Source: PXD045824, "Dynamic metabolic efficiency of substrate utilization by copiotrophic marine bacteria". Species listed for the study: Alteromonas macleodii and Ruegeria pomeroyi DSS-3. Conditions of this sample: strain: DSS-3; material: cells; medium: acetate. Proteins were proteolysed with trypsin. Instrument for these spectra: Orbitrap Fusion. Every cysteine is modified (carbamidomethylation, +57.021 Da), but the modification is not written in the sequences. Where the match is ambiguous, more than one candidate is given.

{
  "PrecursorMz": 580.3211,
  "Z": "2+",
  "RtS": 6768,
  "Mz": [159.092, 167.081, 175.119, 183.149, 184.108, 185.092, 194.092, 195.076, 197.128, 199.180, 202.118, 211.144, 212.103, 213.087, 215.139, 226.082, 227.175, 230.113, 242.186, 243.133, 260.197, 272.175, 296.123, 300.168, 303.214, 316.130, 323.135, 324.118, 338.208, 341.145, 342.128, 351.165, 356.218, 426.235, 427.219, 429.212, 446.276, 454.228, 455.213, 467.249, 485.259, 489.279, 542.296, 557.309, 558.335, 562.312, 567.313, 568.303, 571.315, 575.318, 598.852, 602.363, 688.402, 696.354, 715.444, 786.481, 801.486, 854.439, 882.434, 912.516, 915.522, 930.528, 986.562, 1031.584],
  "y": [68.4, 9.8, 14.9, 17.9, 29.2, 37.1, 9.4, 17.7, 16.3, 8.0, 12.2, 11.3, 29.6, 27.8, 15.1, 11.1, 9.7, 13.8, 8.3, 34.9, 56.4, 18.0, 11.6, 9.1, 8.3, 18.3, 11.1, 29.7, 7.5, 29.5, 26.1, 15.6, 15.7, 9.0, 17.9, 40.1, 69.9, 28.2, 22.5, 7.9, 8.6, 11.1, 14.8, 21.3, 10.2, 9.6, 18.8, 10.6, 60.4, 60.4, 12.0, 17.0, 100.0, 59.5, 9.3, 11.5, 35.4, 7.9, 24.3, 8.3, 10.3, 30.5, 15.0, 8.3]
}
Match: QTEILEWLK
Match confidence: 99%
PTMs: none; Theoretical neutral mass: 1158.6285 Da; Taxon: Ruegeria pomeroyi; Order not fixed by the main ion series: L8-K9
Peaks accounted for:
y2: 260.197
y3: 446.276
y4: 575.318
y5: 688.402
y6: 801.486
y7: 930.528
y8: 1031.584
b2: 230.113
y2-H2O: 242.186
y4-H2O: 557.309
y7-H2O: 912.516
b2-H2O: 212.103
b2-NH3: 213.087
b3-H2O: 341.145
b3-NH3: 342.128
b4-H2O: 454.228
b4-NH3: 455.213
b5-H2O: 567.313
b5-NH3: 568.303
b6-H2O: 696.354
b7-H2O: 882.434
a2: 202.118
p-H2O^2: 571.315
int IL-CO: 199.180
int EI-CO: 215.139
int IL: 227.175
int EI: 243.133
int WL-CO: 272.175
int WL: 300.168
int EW: 316.130
int EIL-H2O: 338.208
int EIL: 356.218
int LEW: 429.212
int EILE: 485.259
int ILEW: 542.296
immonium W: 159.092